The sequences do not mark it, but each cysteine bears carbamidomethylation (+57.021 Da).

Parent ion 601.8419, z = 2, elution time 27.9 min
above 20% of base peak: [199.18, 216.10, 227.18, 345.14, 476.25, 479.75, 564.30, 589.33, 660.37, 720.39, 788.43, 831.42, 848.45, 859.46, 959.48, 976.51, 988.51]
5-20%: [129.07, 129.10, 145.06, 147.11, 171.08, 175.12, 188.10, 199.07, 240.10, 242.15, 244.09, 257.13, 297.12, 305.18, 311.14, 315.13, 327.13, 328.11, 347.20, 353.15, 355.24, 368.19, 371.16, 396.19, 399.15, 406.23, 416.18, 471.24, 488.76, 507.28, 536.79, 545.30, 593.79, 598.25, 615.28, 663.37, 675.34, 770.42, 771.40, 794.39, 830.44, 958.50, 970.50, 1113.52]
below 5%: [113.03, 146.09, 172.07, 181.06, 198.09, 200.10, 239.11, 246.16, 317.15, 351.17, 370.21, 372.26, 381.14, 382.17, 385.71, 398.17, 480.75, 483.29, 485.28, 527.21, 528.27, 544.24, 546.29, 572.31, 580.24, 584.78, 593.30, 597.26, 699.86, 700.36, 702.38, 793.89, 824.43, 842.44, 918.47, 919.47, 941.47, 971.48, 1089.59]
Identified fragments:
- 147.11: y1 +K
- 305.18: y3 +GT
- 406.23: y4 +T
- 507.28: y5 +T
- 564.30: y6 +G
- 663.37: y7 +V
- 720.39: y8 +G
- 848.45: y9 +Q
- 976.51: y10 +Q
- 488.76: y10^2+
- 1089.59: y11 +L
- 545.30: y11^2+
- 227.18: b2 +LL
- 355.24: b3 +Q
- 483.29: b4 +Q
- 129.10: y1-H2O
- 546.29: y6-H2O
- 702.38: y8-H2O
- 830.44: y9-H2O
- 831.42: y9-NH3
- 958.50: y10-H2O
- 959.48: y10-NH3
- 479.75: y10-H2O^2+
- 536.79: y11-NH3^2+
- 199.18: a2
- 317.15: int GTTG
- 370.21: int LQQ
Best match: LLQQGVGTTGTK 0.99
Chemical formula: C51H91N15O18
Matched intensity: 37%
Bonds covered: 10 of 11
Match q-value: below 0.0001
Neutral mass: 1201.669 Da
Probably mixed in: SGAGMITQHSSTASPVNR, charge 3, m/z 600.96; its peaks: b2 145.06, y1 175.12, b3 216.10, y4 485.28, y5 572.31, y9 918.47

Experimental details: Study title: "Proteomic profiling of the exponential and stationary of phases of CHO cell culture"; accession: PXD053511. This one is from Cricetulus griseus. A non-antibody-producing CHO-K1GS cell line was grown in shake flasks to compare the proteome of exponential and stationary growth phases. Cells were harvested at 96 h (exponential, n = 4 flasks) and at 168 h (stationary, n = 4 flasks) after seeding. Recorded for this sample: strain: CHO-K1GS (non-antibody producing); material: cell pellet; medium: CD FortiCHO with 4 mM L-glutamine; treatment: cycloheximide before harvest; dose: 100 µg/ml for 5 min; time: 96 h (exponential phase). Proteins were subjected to digestion with trypsin. The peptide ions were fragmented by HCD; the mass spectrometer was Orbitrap Eclipse.